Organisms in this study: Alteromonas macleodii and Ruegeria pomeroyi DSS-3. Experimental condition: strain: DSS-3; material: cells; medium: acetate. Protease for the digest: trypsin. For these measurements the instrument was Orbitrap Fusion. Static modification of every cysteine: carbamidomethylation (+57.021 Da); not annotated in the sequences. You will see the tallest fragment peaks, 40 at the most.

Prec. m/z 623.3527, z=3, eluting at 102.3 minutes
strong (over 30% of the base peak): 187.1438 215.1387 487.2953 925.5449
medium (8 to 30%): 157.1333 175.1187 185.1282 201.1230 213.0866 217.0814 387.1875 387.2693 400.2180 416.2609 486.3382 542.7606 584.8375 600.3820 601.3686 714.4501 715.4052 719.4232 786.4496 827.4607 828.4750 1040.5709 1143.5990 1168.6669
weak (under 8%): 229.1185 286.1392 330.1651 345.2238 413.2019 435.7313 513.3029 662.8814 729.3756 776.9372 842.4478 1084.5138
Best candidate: TLTDLGVKDPNLDVLVR
Confidence: firm, 99%
Modified residues: none
Elemental formula: C82H142N22O27
Monoisotopic mass: 1867.0415 Da
Source protein: Alcohol dehydrogenase 2 (SPO2609, Q5LQ86)
Protein positions: 337-353
Species: Ruegeria pomeroyi
Fragment annotation: y(1)+ (175.1187); a(2)+ (187.1438); int DL-CO (201.1230); int DP (213.0866); b(2)+ (215.1387); int TD (217.0814); int DL (229.1185); int DLG (286.1392); int LTD (330.1651); int TDLG (387.1875); y(3)+ (387.2693); int GVKD (400.2180); b(4)-H2O+ (413.2019); y(4)+ (486.3382); y(10)++ (584.8375); y(5)+ (601.3686); y(12)++ (662.8814); y(6)+ (714.4501); y(13)++ (719.4232); y(14)++ (776.9372); y(15)++ (827.4607); b(8)+ (828.4750); y(8)+ (925.5449); y(10)+ (1168.6669)
Apparently also in the isolation window: IAPDLSKDEIADIAAVAR, charge 3, m/z 623.34; its peaks: b(2)+ (185.1282); y(3)+ (345.2238); y(4)+ (416.2609); y(5)+ (487.2953); y(6)+ (600.3820); y(7)+ (715.4052); y(8)+ (786.4496); y(11)+ (1143.5990)